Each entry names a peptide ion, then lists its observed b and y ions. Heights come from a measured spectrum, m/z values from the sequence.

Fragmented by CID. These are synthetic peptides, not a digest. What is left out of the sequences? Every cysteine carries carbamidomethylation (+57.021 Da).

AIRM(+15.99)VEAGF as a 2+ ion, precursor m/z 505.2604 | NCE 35
[166.09, 37] = y1+
[185.13, 3] = b2+
[223.11, 47] = y2+
[294.14, 29] = y3+
[341.23, 6] = b3+
[358.69, 6] = b6++
[394.21, 12] = b7++
[413.20, 4] = y7++
[423.19, 71] = y4+
[469.74, 8] = y8++
[488.26, 17] = b4+
[522.26, 2] = y5+
[587.33, 34] = b5+
[669.29, 4] = y6+
[716.38, 95] = b6+
[787.41, 100] = b7+
[825.39, 18] = y7+
[844.43, 75] = b8+

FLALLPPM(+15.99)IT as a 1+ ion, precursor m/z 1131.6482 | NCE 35
[477.24, 2] = y4+
[574.29, 100] = y5+
[655.42, 2] = b6+
[687.37, 12] = y6+
[800.46, 2] = y7+
[871.50, 3] = y8+
[899.51, 6] = b8+
[984.58, 2] = y9+
[1012.59, 28] = b9+

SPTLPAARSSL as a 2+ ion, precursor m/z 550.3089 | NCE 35
[185.09, 1] = b2+
[286.14, 4] = b3+
[351.20, 15] = y7++
[399.22, 22] = b4+
[462.27, 2] = y4+
[484.76, 4] = b10++
[506.79, 3] = y10++
[533.30, 2] = y5+
[604.34, 2] = y6+
[701.39, 100] = y7+
[814.48, 4] = y8+
[915.53, 3] = y9+

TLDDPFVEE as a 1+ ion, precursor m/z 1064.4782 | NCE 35
[445.19, 4] = b4+
[542.25, 2] = b5+
[620.29, 32] = y5+
[689.31, 15] = b6+
[735.32, 10] = y6+
[788.38, 100] = b7+
[850.35, 4] = y7+
[917.43, 78] = b8+